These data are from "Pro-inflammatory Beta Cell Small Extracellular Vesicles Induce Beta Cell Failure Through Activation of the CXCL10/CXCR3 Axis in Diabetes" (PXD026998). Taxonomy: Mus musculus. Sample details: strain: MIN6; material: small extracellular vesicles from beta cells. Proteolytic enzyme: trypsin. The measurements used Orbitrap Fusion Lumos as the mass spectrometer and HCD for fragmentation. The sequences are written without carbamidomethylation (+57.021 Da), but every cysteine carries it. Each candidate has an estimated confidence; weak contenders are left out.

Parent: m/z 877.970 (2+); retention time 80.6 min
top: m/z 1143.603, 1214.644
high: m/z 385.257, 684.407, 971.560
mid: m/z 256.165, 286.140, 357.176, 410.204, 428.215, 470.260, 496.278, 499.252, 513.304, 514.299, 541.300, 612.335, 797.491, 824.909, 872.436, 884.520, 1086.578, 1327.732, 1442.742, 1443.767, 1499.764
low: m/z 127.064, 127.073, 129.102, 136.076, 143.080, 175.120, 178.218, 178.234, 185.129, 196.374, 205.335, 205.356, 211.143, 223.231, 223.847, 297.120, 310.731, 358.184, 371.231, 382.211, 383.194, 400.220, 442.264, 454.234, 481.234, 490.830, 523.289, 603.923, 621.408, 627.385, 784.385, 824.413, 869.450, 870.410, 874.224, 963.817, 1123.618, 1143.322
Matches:
  AALGDLAGDSSLGLEPLR [almost certain, 99%]
PTMs: none | Calculated mass: 1753.9210 Da | Explained intensity: 78% | Measured neutral mass: 1753.925 Da | Order not shown by the fragments: P16-L17
Ions assigned: b2 at 143.080, y1 at 175.120, int. AL at 185.129, int. PL at 211.143, b3 at 256.165, int. LGD at 286.140, int. ALGD at 357.176, int. SLGL at 371.231, y3 at 385.257, a5 at 400.220, b5-18 at 410.204, b5 at 428.215, a6 at 513.304, y4 at 514.299, b6-18 at 523.289, b6 at 541.300, b7 at 612.335, y5 at 627.385, y6 at 684.407, b9 at 784.385, y7 at 797.491, prec-17^2 at 869.450, y8 at 884.520, y9 at 971.560, y10 at 1086.578, y11 at 1143.603, y12 at 1214.644, y13 at 1327.732, y14 at 1442.742, y15 at 1499.764